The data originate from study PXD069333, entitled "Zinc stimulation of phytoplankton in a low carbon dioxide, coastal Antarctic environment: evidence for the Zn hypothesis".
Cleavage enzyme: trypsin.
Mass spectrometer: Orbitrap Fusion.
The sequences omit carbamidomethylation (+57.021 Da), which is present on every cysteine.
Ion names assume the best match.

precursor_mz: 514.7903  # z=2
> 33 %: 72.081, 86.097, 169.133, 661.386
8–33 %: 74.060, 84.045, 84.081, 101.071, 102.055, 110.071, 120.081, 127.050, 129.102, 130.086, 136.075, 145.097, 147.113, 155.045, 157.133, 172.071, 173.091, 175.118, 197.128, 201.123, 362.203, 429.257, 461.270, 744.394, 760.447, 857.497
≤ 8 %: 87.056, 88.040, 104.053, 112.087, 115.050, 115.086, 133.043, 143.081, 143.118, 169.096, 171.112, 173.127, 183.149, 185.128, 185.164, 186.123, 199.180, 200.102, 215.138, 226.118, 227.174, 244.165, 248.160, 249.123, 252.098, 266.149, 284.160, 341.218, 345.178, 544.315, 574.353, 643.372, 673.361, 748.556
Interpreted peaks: 86.10 = Imm-L/I; 169.13 = internal PV-CO; 72.08 = Imm-V; 661.39 = y6; 84.08 = Imm-K-NH3; 129.10 = y1-H2O; 197.13 = internal PV; 201.12 = internal SI; 147.11 = y1; 429.26 = y8 2+; 172.07 = b2; 155.05 = b2-NH3; 130.09 = y1-NH3; 362.20 = y3; 760.45 = y7; 74.06 = Imm-T; 461.27 = y4; 857.50 = y8; 248.16 = y2; 252.10 = b3-NH3; 87.06 = Imm-N; 173.13 = internal SI-CO; 574.35 = y5; 266.15 = internal PVS-H2O; 643.37 = y6-H2O; 345.18 = y3-NH3; 284.16 = internal PVS
Rank 1: GNPVSIVNTK - 0.99
Modifications: none
Elemental formula: C44H77N13O15
Mass error: -0.2 ppm
Intensity explained: 65%
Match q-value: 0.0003
Stretches of unproven order: G1-N2